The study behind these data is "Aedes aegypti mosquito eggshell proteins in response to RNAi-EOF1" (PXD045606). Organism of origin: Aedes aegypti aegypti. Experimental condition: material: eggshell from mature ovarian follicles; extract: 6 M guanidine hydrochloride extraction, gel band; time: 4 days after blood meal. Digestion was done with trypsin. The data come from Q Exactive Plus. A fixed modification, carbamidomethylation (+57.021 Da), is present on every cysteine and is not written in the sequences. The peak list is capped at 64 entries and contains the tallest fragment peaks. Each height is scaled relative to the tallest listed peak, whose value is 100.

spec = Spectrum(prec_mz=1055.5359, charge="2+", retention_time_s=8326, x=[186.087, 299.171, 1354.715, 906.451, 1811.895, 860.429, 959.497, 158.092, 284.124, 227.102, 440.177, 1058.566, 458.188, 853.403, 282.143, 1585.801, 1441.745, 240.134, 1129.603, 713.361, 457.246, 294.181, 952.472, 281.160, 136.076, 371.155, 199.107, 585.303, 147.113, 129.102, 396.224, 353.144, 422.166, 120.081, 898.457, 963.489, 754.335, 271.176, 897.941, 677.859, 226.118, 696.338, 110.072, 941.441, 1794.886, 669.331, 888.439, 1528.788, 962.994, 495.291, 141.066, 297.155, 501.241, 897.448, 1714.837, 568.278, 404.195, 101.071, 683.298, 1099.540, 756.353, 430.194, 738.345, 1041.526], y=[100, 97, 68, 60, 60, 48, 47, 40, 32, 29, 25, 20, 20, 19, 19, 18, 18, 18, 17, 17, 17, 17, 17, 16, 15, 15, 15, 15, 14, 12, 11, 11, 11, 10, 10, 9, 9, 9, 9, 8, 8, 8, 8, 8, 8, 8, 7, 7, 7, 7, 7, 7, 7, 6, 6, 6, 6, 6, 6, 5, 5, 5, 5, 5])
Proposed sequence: NALPEGSSPQAVVFQQYFK [0.99]
Mass error: +2.0 ppm
Bond coverage: 17 of 18
Protein match: AAEL009599-PA (AaeL_AAEL009599, A0A1S4FMX8)
Species: Aedes aegypti
Order not fixed by the main ion series: N1-A2
What each peak is:
101.071 → Q immonium
120.081 → F immonium
129.102 → y1-H2O
136.076 → Y immonium
147.113 → y1
158.092 → a2
186.087 → b2
199.107 → internal-PE-CO
226.118 → internal-PQ
227.102 → internal-PE
271.176 → a3
281.160 → b3-H2O
282.143 → b3-NH3
284.124 → internal-PEG
294.181 → y2
297.155 → internal-PQA
299.171 → b3
371.155 → internal-PEGS
396.224 → b4
404.195 → internal-FQQ
457.246 → y3
458.188 → internal-PEGSS
495.291 → internal-PQAVV
568.278 → y4-NH3
585.303 → y4
677.859 → y11++
696.338 → y5-NH3
713.361 → y5
738.345 → b8-H2O
756.353 → b8
853.403 → b9
860.429 → y6
897.448 → y16-H2O++
897.941 → y16-NH3++
906.451 → y16++
959.497 → y7
962.994 → y17++
963.489 → y17++ 13C
1058.566 → y8
1129.603 → y9
1354.715 → y11
1441.745 → y12
1528.788 → y13
1585.801 → y14
1714.837 → y15
1811.895 → y16